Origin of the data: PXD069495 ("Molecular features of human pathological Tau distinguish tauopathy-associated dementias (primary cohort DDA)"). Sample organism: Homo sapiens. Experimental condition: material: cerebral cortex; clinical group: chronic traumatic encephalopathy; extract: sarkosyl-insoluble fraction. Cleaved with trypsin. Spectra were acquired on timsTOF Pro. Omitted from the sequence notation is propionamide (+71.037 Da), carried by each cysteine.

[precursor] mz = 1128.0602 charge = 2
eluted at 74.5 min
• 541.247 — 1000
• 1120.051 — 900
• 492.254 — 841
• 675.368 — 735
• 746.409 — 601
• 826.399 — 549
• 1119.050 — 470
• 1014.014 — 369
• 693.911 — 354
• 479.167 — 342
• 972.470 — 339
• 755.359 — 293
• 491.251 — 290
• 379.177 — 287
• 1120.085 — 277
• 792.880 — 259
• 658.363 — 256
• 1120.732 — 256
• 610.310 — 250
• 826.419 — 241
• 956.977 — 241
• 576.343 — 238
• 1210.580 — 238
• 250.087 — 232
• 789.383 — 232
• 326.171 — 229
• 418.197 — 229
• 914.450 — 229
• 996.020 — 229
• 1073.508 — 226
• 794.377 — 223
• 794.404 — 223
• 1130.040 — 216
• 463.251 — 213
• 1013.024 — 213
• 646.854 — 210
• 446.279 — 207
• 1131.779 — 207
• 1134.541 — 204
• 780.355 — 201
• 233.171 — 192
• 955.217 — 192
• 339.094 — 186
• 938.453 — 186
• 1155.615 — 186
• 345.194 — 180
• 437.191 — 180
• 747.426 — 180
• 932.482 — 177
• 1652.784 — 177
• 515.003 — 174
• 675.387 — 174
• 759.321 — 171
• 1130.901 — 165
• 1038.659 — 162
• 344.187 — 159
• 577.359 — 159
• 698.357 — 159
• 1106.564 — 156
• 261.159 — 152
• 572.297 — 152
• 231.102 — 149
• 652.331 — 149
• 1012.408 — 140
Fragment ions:
| m/z | ion |
|---|---|
| 541.247 | y4 |
| 972.470 | y8 |
| 1073.508 | y9 |
| 1210.580 | y10 |
| 755.359 | y13++ |
| 826.399 | y15++ |
| 1013.024 | y18++ |
| 231.102 | b2 |
| 344.187 | b3 |
| 491.251 | b4 |
| 675.368 | b6 |
| 746.409 | b7 |
| 932.482 | b9 |
| 326.171 | b3-H2O |
| 914.450 | b9-H2O |
| 1119.050 | precursor-H2O++ |
| 437.191 | internal-VYC |
ID: TELFIAAEGIHTGQFVYCGK (prob. 99%)
Mods: only the fixed ones; Elemental formula: C103H155N25O30S; Error: -1.5 ppm; Backbone bonds with an ion: 11 of 19; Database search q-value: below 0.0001; From protein: Large ribosomal subunit protein uL2 (RPL8, P62917); Location: 73-92; Precursor neutral mass: 2254.106 Da; Stretches of unproven order: T1-E2, E8-G9, G13-V16, Y17-K20